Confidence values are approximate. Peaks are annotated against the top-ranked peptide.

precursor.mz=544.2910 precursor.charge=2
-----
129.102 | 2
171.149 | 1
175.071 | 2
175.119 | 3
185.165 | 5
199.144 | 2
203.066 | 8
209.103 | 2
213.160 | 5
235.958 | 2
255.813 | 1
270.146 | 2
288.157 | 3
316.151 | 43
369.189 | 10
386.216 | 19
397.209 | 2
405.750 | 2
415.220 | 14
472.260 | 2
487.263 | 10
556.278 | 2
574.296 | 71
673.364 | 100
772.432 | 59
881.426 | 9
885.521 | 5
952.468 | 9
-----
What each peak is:
y1 +R 175.119
y3 +PN 386.216
y4 +T 487.263
y5 +S 574.296
y6 +V 673.364
y7 +V 772.432
y8 +I 885.521
b2 +SD 203.066
b3 +I 316.151
b4 +V 415.220
y3-NH3 369.189
b4-H2O 397.209
a2 175.071
a3 288.157
VV-CO internal 171.149
IV-CO internal 185.165
VV internal 199.144
IV internal 213.160
What it could be:
- SDIVVSTPNR [0.99]
Modified residues: none
Elemental formula: C45H78N14O17
Error: +0.5 ppm
Intensity explained: 92%
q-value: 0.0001
Protein: Probable ATP-dependent RNA helicase DDX52 (LOC113501635, A0A7E5WD11)
Neutral mass: 1086.567 Da

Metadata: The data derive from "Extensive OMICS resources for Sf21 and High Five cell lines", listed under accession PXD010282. Organisms in this study: Spodoptera frugiperda and Trichoplusia ni. Digestion enzyme: trypsin. Charge deconvolution was applied to those fragments whose charge was readable.